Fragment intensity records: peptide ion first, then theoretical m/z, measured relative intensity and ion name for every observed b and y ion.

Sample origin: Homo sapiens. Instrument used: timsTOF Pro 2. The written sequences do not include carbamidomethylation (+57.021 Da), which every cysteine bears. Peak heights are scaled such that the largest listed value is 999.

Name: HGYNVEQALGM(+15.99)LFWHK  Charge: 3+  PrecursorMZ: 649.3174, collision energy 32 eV
```text
[1329.626,397] b12
[1246.640,171] y10
[1012.485,248] b9
[934.460,502] y7
[904.943,596] y15++
[900.420,121] b15++
[899.401,281] b8
[877.439,265] y6
[828.363,160] b7
[730.404,706] y5
[700.305,441] b6
[617.319,392] y4
[571.262,276] b5
[524.276,629] y8++
[470.251,613] y3
[467.734,464] y7++
[450.204,999] b8++
[284.172,574] y2
```

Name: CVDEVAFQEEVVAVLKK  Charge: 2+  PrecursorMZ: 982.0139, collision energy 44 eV
```text
[1575.736,565] b14
[1459.852,999] y13
[1360.783,573] y12
[1306.562,513] b11
[1142.678,521] y10
[1014.619,348] y9
[821.350,591] b7
[756.534,773] y7
[674.281,547] b6
[603.244,443] b5
[558.397,547] y5
[504.176,617] b4
[375.133,400] b3
```

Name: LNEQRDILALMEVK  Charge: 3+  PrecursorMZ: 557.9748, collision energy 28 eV
```text
[1297.693,198] b11
[1053.569,168] b9
[982.532,246] b8
[916.554,273] y8
[869.448,255] b7
[803.470,285] y7
[779.917,999] y13++
[763.406,264] b13++
[756.363,318] b6
[722.895,369] y12++
[690.385,489] y6
[658.374,210] y11++
[641.337,90] b5
[619.348,324] y5
[527.288,285] b9++
[506.264,207] y4
[491.769,306] b8++
[375.224,183] y3
[310.178,180] y5++
[246.181,222] y2
```

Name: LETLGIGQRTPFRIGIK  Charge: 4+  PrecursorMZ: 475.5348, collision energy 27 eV
```text
[830.525,172] y7
[828.999,230] y15++
[778.475,252] y14++
[735.415,252] b13++
[733.472,159] y6
[721.933,999] y13++
[693.422,474] y12++
[636.880,421] y11++
```

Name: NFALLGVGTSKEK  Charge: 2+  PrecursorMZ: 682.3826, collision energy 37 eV
```text
[1217.652,283] b12
[1102.647,288] y11
[1031.609,321] y10
[918.525,604] y9
[805.441,510] y8
[772.435,211] b8
[748.420,331] y7
[715.414,462] b7
[649.352,357] y6
[616.345,132] b6
[592.330,271] y5
[559.324,290] b5
[491.282,321] y4
[446.240,417] b4
[404.250,182] y3
[333.156,999] b3
[262.119,390] b2
```

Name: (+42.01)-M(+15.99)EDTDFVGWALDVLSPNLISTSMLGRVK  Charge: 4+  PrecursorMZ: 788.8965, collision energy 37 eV
```text
[1417.741,650] y26++
[1415.804,306] y13
[1100.612,650] y20++
[1091.624,362] y10
[1007.572,600] y19++
[978.540,791] y9
[972.053,656] y18++
[915.511,858] y17++
[891.508,472] y8
[857.998,999] y16++
[808.464,656] y15++
[790.460,392] y7
[751.922,821] y14++
[708.406,680] y13++
[703.428,306] y6
[659.879,925] y12++
[459.304,74] y4
[446.258,656] y8++
```

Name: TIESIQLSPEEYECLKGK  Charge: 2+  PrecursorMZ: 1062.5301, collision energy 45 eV
```text
[1580.762,999] y13
[1390.674,285] b12
[1339.620,585] y11
[1252.588,200] y10
[1026.492,663] y8
[872.472,720] b8
[785.440,471] b7
[544.298,771] b5
```

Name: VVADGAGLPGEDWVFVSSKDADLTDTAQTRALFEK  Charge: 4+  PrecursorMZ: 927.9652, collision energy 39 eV
```text
[1221.629,943] y22++
[1108.529,127] b22++
[1098.561,999] y20++
[992.552,134] y8
[966.489,746] b11
[897.947,697] y16++
[840.434,682] y15++
[683.372,605] b8
[570.288,577] b7
[385.208,999] b4
[199.144,668] b2
```

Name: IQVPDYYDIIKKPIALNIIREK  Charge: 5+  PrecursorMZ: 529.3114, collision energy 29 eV
```text
[1294.821,327] y11
[1166.726,370] y10
[1103.136,450] y18++
[1045.622,938] y17++
[964.091,746] y16++
[956.589,389] y8
[885.552,296] y7
[882.559,142] y15++
[772.468,462] y6
[716.361,641] b6
[711.961,938] y12++
[658.425,444] y5
[647.914,999] y11++
[583.866,598] y10++
[553.298,691] b5
[545.341,728] y4
[443.279,647] y7++
[432.257,419] y3
[341.218,801] b3
[242.150,666] b2
```

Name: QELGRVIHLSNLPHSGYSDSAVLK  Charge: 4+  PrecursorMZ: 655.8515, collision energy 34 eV
```text
[1360.770,90] b12
[1260.622,194] y12
[1247.686,118] b11
[1182.145,124] y22++
[1181.101,133] b22++
[1163.569,121] y11
[1131.567,270] b21++
[1097.092,65] y20++
[1096.048,121] b20++
[1052.532,48] b19++
[1046.611,95] b9
[1026.510,354] y10
[1019.042,177] y19++
[995.019,135] b18++
[969.508,166] y18++
[939.478,410] y9
[933.526,219] b8
[912.966,156] y17++
[882.457,157] y8
[844.436,468] y16++
[797.944,135] b14++
[796.468,354] b7
[787.894,204] y15++
[744.378,202] y14++
[729.415,152] b13++
[719.393,304] y7
[687.357,265] y13++
[683.383,75] b6
[680.888,395] b12++
[632.361,215] y6
[630.815,999] y12++
[624.346,157] b11++
[584.315,157] b5
[582.288,177] y11++
[567.325,131] b10++
[523.809,171] b9++
[517.334,367] y5
[513.759,156] y10++
[467.267,271] b8++
[430.302,116] y4
[428.214,57] b4
[398.737,201] b7++
[371.193,413] b3
[359.265,128] y3
[342.195,103] b6++
[260.197,235] y2
[258.108,190] b2
```

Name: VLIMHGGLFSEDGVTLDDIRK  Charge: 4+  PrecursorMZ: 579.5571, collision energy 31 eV
```text
[1356.662,392] b13
[1131.600,354] y10
[1016.573,210] y9
[968.539,163] b9
[959.552,382] y8
[861.439,999] y16++
[860.484,827] y7
[832.928,813] y15++
[821.470,363] b8
[778.893,57] b15++
[759.436,779] y6
[747.875,425] y13++
[708.386,229] b7
[646.352,253] y5
[630.825,588] y11++
[594.343,120] b5
[566.304,588] y10++
[531.325,674] y4
[528.289,693] b10++
[508.790,430] y9++
[484.773,879] b9++
[430.745,698] y7++
[416.298,659] y3
```

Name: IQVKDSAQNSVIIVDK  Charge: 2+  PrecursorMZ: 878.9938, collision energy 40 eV
```text
[1416.769,854] y13
[887.520,452] y8
[870.468,683] b8
[671.372,606] b6
[361.208,811] y3
[341.218,999] b3
[262.140,794] y2
```

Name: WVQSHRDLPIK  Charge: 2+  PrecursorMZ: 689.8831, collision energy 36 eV
```text
[1232.653,364] b10
[1192.680,125] y10
[1093.611,372] y9
[1022.517,364] b8
[965.553,307] y8
[909.433,307] b7
[878.521,299] y7
[794.406,263] b6
[741.462,53] y6
[638.305,352] b5
[470.334,514] y4
[414.214,190] b3
[357.250,999] y3
[260.197,243] y2
```